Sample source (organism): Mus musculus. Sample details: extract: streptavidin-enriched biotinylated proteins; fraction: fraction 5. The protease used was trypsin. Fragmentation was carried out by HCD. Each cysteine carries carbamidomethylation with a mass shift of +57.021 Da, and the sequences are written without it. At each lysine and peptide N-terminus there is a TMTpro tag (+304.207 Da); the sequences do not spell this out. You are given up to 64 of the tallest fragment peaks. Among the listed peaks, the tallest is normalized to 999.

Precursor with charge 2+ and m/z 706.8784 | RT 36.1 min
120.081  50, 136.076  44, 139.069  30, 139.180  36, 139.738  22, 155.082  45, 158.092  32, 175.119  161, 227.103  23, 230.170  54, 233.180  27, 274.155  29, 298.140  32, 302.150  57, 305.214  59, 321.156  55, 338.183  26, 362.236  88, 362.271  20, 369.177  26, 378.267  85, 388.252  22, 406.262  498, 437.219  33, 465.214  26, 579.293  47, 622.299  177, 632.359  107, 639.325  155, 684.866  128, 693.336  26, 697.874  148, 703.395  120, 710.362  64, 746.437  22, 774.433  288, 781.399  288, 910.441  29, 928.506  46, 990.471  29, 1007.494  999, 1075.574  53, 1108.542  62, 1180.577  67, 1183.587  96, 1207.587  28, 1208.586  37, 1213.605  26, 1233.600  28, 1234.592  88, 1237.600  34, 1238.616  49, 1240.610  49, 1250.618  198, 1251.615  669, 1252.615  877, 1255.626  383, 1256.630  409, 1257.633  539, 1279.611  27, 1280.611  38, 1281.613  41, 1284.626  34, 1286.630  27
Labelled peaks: [(120.081, "Imm-F"), (136.076, "Imm-Y"), (155.082, "internal PG"), (158.092, "y1-NH3"), (175.119, "y1"), (227.103, "internal PE"), (298.140, "internal PEA"), (302.150, "internal PGF"), (305.214, "cleaved tag"), (321.156, "y2-NH3"), (338.183, "y2"), (369.177, "internal PEAA"), (378.267, "a1"), (406.262, "b1"), (465.214, "internal PGFY"), (622.299, "y5-NH3"), (632.359, "b3"), (639.325, "y5"), (693.336, "y6-NH3"), (697.874, "precursor-H2O²⁺"), (703.395, "b4"), (710.362, "y6"), (746.437, "a5"), (774.433, "b5"), (781.399, "y7"), (910.441, "y8"), (928.506, "b7"), (990.471, "y9-NH3"), (1007.494, "y9"), (1075.574, "b8")]
ID: TPEAAPGFYR
Confidence: 99%
Formula: C59[13C]7H98N14[15N]2O18
Calculated mass: 1411.7421 Da
Precursor mass error: +0.1 ppm
Matched intensity: 46%
Backbone bonds with an ion: 8 of 9
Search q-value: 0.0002
Species: Mus musculus
Observed mass: 1411.742 Da